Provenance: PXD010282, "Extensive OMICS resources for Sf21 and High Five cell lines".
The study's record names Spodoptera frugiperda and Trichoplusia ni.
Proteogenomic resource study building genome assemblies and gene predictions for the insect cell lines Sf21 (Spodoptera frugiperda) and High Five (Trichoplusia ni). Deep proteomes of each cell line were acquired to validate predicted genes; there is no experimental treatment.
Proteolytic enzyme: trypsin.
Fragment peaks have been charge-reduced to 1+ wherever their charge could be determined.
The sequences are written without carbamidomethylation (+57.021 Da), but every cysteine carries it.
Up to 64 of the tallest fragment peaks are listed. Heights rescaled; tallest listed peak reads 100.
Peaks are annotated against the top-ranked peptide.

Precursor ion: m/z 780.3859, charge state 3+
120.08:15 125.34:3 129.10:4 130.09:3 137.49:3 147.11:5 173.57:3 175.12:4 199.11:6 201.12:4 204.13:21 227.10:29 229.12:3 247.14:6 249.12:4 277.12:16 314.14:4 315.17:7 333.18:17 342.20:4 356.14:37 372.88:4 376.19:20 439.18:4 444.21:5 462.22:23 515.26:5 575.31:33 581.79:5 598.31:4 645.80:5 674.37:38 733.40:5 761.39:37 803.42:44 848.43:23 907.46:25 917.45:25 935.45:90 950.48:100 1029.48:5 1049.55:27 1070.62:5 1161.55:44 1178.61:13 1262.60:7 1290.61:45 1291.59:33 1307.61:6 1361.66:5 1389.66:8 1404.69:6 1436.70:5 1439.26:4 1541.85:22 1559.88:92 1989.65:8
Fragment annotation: y1+ (147.11); y2+ (204.13); y3+ (333.18); y4+ (462.22); y5+ (575.31); y6+ (674.37); y7+ (803.42); y8+ (950.48); y9+ (1049.55); y10+ (1178.61); y12+ (1404.69); b5+ (515.26); b7+ (761.39); b8+ (848.43); b9+ (935.45); b11+ (1161.55); b12+ (1290.61); b12++ (645.80); b13+ (1389.66); y1-H2O+ (129.10); y1-NH3+ (130.09); y3-H2O+ (315.17); y4-H2O+ (444.21); b5-H2O++ (249.12); b9-H2O+ (917.45); a7+ (733.40); a9+ (907.46); a12+ (1262.60); internal PE-CO (199.11); internal EV-CO (201.12); internal PE (227.10); internal EV (229.12); internal FV (247.14); internal FE (277.12); internal EVI (342.20); internal PEE (356.14); internal EVF (376.19); imm(F) (120.08)
Peptide candidates:
#1 GATERFVSSPEEVFEVIEEGK 0.99
Chemical formula: C103H159N25O37; Theoretical neutral mass: 2338.1329 Da; Error: +1.3 ppm; Backbone bonds with an ion: 14 of 20; Stretches of unproven order: G1-R5, F6-V7, P10-E11